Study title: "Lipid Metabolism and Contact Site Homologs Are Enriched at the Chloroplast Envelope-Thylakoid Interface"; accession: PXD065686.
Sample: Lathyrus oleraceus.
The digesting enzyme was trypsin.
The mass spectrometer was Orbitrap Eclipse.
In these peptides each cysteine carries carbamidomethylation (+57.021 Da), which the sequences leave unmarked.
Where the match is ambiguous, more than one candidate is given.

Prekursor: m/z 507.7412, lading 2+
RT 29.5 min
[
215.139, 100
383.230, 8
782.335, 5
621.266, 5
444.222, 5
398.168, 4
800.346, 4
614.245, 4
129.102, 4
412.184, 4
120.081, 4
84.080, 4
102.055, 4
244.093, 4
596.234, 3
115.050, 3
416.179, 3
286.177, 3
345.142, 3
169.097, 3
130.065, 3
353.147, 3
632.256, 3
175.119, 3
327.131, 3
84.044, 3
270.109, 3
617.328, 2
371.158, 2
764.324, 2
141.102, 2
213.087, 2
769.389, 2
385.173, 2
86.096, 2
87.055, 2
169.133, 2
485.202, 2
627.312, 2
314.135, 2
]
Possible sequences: {"GGETASEPAPV": "99%"}
Elemental formula: C42H67N11O18
Calculated mass: 1013.4666 Da
Precursor error: +1.3 ppm
Share of listed intensity explained: 74%
Backbone bonds with an ion: 7 of 10
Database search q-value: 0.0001
From protein: Large ribosomal subunit protein uL15c (RPL15, P31165)
Position in protein: 248-258
Organism: Pisum sativum
Observed mass: 1013.468 Da
Residues whose order the peaks leave open: S6-E7, P10-V11
Peak assignments: 215.139 -> y2, 383.230 -> y4, 782.335 -> b9-H2O, 398.168 -> b5-H2O, 800.346 -> b9, 614.245 -> b7-H2O, 102.055 -> immonium E, 244.093 -> b3, 115.050 -> b2, 416.179 -> b5, 286.177 -> y3, 345.142 -> b4, 169.097 -> int. PA, 632.256 -> b7, 327.131 -> b4-H2O, 84.044 -> immonium E-H2O, 141.102 -> int. PA-CO, 385.173 -> int. ASEP, 87.055 -> a2, 485.202 -> b6-H2O, 314.135 -> int. SEP